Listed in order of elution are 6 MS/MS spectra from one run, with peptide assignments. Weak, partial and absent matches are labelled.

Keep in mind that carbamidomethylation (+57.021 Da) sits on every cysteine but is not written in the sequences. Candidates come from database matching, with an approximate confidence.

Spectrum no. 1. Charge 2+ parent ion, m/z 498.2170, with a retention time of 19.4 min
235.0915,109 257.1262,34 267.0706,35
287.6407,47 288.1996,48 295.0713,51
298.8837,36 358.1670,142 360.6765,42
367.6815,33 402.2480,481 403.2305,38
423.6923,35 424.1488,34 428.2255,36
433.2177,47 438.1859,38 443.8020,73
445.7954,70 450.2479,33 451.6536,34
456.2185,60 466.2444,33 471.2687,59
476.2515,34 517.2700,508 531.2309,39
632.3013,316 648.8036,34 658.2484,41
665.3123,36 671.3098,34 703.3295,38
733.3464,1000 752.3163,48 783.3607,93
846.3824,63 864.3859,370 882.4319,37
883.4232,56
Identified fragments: y(2) +IR 288.1996, y(3) +N 402.2480, y(4) +N(+0.98) 517.2700, y(5) +D 632.3013, y(6) +T 733.3464, y(7) +M 864.3859, y(6)-H2O 2+ 358.1670, y(7)-H2O 846.3824, y(7)-H2O 2+ 423.6923, a(2) 235.0915
Rank 1: MMTDN(+0.98)NIR, probability 75%; MMTDNN(+0.98)IR, probability 25%
From protein: Thiol:disulfide interchange protein dsbA (CCNA_00379, A0A0H3C562)

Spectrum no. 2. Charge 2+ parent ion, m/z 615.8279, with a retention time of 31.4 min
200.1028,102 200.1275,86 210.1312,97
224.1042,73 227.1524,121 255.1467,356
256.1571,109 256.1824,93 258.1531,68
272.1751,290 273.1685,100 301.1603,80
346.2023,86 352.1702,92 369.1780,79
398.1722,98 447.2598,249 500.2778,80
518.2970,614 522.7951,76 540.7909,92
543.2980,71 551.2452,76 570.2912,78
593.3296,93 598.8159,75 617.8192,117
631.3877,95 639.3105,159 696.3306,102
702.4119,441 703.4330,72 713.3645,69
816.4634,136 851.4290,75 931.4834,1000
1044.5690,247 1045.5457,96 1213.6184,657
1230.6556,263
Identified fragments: y(3) +AQK 346.2023, y(4) +T 447.2598, y(5) +A 518.2970, y(6) +I 631.3877, y(7) +A 702.4119, y(8) +N 816.4634, y(9) +N(+0.98) 931.4834, y(10) +L 1044.5690, y(10) 2+ 522.7951, b(6) 713.3645, y(5)-H2O 500.2778, b(3)-NH3 398.1722, b(6)-NH3 696.3306, a(2) 272.1751, p 1230.6556, AQ internal 200.1028
Rank 1: WLN(+0.98)NAIATAQK, probability 98%
Modifications: deamidation on N3; Monoisotopic mass: 1229.6404 Da; Mass error: +0.7 ppm; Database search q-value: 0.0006; From protein: Protein translocase subunit SecA (secA, B8H392)

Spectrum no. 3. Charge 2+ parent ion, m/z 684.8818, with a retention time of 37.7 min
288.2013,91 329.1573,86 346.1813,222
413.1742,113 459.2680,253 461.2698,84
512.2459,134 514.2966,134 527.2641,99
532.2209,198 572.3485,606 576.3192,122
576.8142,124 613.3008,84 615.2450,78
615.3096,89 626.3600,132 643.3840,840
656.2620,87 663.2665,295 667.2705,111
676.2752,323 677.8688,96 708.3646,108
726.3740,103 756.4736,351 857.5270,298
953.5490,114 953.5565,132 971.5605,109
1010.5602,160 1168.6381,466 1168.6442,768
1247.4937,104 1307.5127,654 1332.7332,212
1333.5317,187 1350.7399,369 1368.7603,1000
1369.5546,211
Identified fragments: y(3) +NGR 346.1813, y(4) +L 459.2680, y(5) +L 572.3485, y(6) +A 643.3840, y(7) +L 756.4736, y(8) +T 857.5270, y(9) +N 971.5605, y(12) +GT(-18.01)G 1168.6442, b(6) 512.2459, b(7) +T 613.3008, b(8) +L 726.3740, y(3)-NH3 329.1573, y(6)-NH3 626.3600, y(9)-H2O 953.5490, y(10)-H2O 1010.5602, y(12)-NH3 2+ 576.3192, b(8)-H2O 708.3646, p 1368.7603
Rank 1: SLGT(-18.01)GNTLALLNGR, probability 55%; SLGTGNT(-18.01)LALLNGR, probability 5%

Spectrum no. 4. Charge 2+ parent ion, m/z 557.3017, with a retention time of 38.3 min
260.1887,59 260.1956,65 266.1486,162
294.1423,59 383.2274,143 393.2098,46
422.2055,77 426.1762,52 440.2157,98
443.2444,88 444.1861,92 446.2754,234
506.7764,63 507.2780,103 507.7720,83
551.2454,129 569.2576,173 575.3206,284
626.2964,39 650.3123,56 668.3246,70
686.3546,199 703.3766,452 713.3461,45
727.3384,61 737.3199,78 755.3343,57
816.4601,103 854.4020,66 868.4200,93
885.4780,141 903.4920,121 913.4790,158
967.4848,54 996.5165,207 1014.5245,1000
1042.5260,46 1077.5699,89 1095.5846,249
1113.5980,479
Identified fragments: y(2) +LK 260.1956, y(3) +W 446.2754, y(4) +E 575.3206, y(5) +Q 703.3766, y(6) +I 816.4601, y(7) +S(-18.01) 885.4780, y(7) 2+ 443.2444, y(8) +E 1014.5245, b(6) 668.3246, b(7) +W 854.4020, b(8) +L 967.4848, y(5)-NH3 686.3546, y(8)-H2O 996.5165, b(4)-H2O 393.2098, b(6)-H2O 650.3123, p 1113.5980, QEW-H2O internal 426.1762, ES(-18.01)IQ internal 440.2157, QEW internal 444.1861
Rank 1: VES(-18.01)IQEWLK, probability 55%; VE(-18.01)SIQEWLK, probability 35%
From protein: Small ribosomal subunit protein bS16 (rpsP, B8GVS9)

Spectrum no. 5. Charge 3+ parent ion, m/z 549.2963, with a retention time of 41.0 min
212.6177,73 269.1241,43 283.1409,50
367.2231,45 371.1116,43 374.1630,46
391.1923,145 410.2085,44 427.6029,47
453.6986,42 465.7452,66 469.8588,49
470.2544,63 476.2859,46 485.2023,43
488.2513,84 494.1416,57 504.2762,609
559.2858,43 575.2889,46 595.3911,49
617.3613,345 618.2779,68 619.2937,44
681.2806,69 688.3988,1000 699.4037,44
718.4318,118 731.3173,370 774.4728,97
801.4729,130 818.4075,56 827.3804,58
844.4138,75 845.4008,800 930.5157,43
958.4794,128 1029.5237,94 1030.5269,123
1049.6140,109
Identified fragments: y(3) +ESR 391.1923, y(4) +L 504.2762, y(5) +L 617.3613, y(6) +A 688.3988, y(7) +I 801.4729, b(5) 488.2513, b(8) +EN(+0.98)L 845.4008, b(9) +I 958.4794, b(10) +A 1029.5237, y(3)-NH3 374.1630, b(3)-NH3 283.1409, b(8)-H2O 827.3804
Rank 1: KGNTSEN(+0.98)LIALLESR, probability 55%; KGN(+0.98)TSENLIALLESR, probability 25%

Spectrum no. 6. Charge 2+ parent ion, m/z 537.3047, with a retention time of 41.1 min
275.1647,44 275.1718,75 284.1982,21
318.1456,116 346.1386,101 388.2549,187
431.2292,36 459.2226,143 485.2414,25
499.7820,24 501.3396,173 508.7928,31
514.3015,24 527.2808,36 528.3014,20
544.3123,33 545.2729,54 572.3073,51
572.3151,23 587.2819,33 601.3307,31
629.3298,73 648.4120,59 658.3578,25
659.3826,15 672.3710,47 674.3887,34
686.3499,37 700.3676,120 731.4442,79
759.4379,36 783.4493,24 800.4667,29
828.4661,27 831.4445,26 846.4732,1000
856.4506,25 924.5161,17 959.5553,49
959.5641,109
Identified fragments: y(3) +GAK 275.1718, y(4) +L 388.2549, y(5) +L 501.3396, y(6) +F 648.4120, y(7) +T(-18.01) 731.4442, y(8) +D 846.4732, y(9) +L 959.5553, y(10) 2+ +G 508.7928, b(7) 686.3499, b(9) +LG 856.4506, y(8)-H2O 828.4661, y(10)-H2O 2+ 499.7820, a(7) 658.3578, p-H2O 2+ 528.3014, LLG internal 284.1982, DT(-18.01)F internal 346.1386, LDT(-18.01)F internal 459.2226
Rank 1: GGLDT(-18.01)FLLGAK, probability 85%
Modifications: dehydration on T5; Monoisotopic mass: 1072.5917 Da; Mass error: +2.9 ppm; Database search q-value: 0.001; From protein: Large ribosomal subunit protein bL28 (rpmB, B8H0R5)

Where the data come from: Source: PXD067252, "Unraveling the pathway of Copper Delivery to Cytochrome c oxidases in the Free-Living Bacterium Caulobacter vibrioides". organism=Caulobacter vibrioides NA1000. Recorded for this sample: strain: NA1000; material: whole cells. Digestion was done with trypsin. MS instrument: timsTOF Pro.